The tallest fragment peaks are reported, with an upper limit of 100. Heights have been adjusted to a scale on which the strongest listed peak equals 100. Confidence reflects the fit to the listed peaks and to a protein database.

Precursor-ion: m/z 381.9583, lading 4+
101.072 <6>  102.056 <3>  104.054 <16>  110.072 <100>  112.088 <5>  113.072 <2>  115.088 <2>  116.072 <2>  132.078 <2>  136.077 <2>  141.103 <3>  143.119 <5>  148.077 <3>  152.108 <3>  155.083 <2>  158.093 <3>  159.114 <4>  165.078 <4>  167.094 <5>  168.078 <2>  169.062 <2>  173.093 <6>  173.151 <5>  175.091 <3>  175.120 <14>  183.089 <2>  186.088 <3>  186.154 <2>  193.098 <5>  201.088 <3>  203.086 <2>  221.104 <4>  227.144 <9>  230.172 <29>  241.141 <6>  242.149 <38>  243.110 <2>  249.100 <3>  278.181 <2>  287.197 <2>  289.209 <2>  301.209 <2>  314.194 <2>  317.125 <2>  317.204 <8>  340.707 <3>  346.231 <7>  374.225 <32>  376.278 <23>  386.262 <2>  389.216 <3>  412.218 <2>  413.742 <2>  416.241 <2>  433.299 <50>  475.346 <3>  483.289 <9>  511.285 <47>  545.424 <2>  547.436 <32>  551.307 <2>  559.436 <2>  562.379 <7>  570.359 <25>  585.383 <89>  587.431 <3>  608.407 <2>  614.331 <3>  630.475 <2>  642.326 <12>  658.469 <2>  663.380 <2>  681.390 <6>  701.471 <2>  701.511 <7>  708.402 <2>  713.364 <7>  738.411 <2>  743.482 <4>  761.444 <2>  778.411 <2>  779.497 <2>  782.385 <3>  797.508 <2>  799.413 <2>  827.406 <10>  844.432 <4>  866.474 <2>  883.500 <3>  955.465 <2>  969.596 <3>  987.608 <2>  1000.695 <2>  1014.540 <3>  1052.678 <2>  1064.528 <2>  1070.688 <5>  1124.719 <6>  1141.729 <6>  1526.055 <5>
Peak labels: 101.072 [imm(Q)], 104.054 [imm(M)], 110.072 [imm(H)], 158.093 [int. AN-CO], 175.091 [int. MA-CO], 186.088 [int. AN], 203.086 [int. MA], 230.172 [tag ion], 243.110 [int. NQ], 289.209 [a1], 317.204 [b1], 346.231 [a2], 374.225 [b2], 376.278 [y1], 433.299 [y2], 483.289 [a3], 511.285 [b3], 570.359 [y3], 614.331 [a4], 642.326 [b4], 681.390 [y4-NH3], 713.364 [b5], 799.413 [a6], 827.406 [b6], 866.474 [y6-NH3], 883.500 [y6], 955.465 [b7], 1014.540 [y7]
Candidates, best first:
* (tmt)-SGHMANQHGK(tmt) (prob. 99%)
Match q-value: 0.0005; Protein match: Flavocytochrome C (hcaD, Q0K5T8); Location: 328-337; Order taken from the database: none

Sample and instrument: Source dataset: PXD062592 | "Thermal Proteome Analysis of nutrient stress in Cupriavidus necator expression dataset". The sample analysed here came from Cupriavidus necator H16. Sample conditions: strain: H16; material: cells. The digestion used trypsin. Tandem mass spectra were obtained on Q Exactive. These are deconvoluted peaks, so an ion of higher charge, the precursor included, can appear at its 1+ m/z.